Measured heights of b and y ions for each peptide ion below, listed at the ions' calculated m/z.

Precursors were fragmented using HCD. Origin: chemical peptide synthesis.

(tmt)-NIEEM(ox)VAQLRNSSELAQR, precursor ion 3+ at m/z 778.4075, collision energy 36
175.119(100) = y(1)
715.382(67) = b(4)
344.213(50) = b(1)
487.299(50) = y(4)
586.340(50) = b(3)
904.448(50) = y(8)
457.297(33) = b(2)
736.402(33) = y(13)^2
790.405(33) = y(7)
862.418(33) = b(5)
923.962(33) = b(14)^2
703.373(17) = y(6)

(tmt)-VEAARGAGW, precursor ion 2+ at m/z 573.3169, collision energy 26
817.395(100) = y(8)
378.732(92) = b(5)^2
262.119(83) = y(2)
329.239(66) = b(1)
688.353(66) = y(7)
458.281(54) = b(2)
471.272(47) = b(8)^2
205.097(46) = y(1)
600.355(30) = b(4)
442.761(17) = b(7)^2
529.318(17) = b(3)
407.243(15) = b(6)^2
390.177(9) = y(4)
617.315(7) = y(6)
333.156(6) = y(3)
546.278(4) = y(5)

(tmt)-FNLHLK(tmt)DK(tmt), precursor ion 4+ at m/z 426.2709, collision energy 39
481.326(100) = y(4)^2
491.282(99) = b(2)
424.784(63) = y(3)^2
604.366(48) = b(3)
376.276(26) = y(1)
377.239(25) = b(1)
549.855(21) = y(5)^2
366.906(10) = y(5)^3
371.216(10) = b(4)^2
741.424(4) = b(4)
442.936(3) = b(7)^3
606.387(3) = b(6)^2
404.601(2) = y(6)^3
427.758(1) = b(5)^2
442.615(1) = y(7)^3
663.419(1) = y(7)^2

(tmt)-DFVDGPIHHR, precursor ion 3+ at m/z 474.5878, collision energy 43
345.197(100) = b(1)
492.266(88) = b(2)
175.119(72) = y(1)
449.237(62) = y(3)
312.178(45) = y(2)
706.361(39) = b(4)
763.382(33) = b(5)
591.334(24) = b(3)
562.321(22) = y(4)
225.122(17) = y(3)^2
716.395(13) = y(6)
659.374(8) = y(5)
358.701(4) = y(6)^2
831.422(4) = y(7)
330.190(3) = y(5)^2
860.435(3) = b(6)
281.664(2) = y(4)^2
156.593(1) = y(2)^2